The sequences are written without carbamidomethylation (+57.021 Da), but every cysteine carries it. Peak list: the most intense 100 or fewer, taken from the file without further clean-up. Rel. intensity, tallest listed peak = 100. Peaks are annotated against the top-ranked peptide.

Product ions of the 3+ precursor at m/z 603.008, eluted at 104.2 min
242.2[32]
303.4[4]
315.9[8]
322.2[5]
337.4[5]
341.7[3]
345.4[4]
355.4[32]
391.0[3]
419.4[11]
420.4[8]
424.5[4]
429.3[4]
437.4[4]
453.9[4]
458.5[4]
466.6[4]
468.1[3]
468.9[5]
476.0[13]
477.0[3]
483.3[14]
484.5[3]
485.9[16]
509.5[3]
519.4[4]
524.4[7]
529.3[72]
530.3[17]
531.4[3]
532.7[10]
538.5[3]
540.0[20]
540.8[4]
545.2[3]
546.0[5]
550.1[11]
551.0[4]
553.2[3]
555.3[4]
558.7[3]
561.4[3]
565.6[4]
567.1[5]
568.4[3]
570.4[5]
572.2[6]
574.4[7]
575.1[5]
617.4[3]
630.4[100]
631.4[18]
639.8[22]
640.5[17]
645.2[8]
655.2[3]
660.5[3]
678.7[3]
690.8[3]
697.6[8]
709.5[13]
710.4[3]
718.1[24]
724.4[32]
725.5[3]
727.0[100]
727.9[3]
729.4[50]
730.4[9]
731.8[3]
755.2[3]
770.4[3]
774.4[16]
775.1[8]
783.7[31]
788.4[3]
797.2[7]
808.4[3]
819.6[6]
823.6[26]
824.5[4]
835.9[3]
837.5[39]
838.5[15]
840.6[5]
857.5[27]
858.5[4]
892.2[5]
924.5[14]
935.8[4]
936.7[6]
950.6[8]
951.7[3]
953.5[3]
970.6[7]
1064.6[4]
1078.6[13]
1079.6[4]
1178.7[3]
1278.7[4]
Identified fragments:
529.3,y4
630.4,y5 +T
729.4,y6 +V
857.5,y7 +Q
970.6,y8 +L
485.9,y8^2+
550.1,y9^2+ +Q
727.0,y13^2+
783.7,y14^2+ +L
242.2,b2 +IQ
355.4,b3 +L
709.5,b7
837.5,b8 +Q
419.4,b8^2+
950.6,b9 +L
476.0,b9^2+
1078.6,b10 +Q
540.0,b10^2+
1278.7,b12 +VT
639.8,b12^2+
718.1,y13-18^2+
530.3,y4 isotope
631.4,y5 isotope
710.4,b7 isotope
730.4,y6 isotope
838.5,b8 isotope
858.5,y7 isotope
951.7,b9 isotope
1079.6,b10 isotope
ID: IQLPGSLQLQVTPEQR
Match confidence: very high
Could also be: none in contention
Elemental formula: C79H135N23O25
Monoisotopic mass: 1805.9999 Da
Explained intensity: 64%
Bond coverage: 8 of 15
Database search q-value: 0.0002

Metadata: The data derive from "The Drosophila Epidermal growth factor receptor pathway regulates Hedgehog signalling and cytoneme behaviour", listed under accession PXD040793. This sample is of Drosophila melanogaster origin. Sample details: material: whole larvae; genotype: act-Gal4, Gal80ts > UAS-Ihog-RFP; treatment: RFP-Trap pull-down of Ihog-RFP; time: 18 h transgene expression; extract: RFP-Trap immunoprecipitate. The enzyme used for digestion was trypsin. The instrument in this experiment was LTQ Orbitrap Velos; ions were fragmented by CID. Fragment m/z values are accurate only to about 0.5.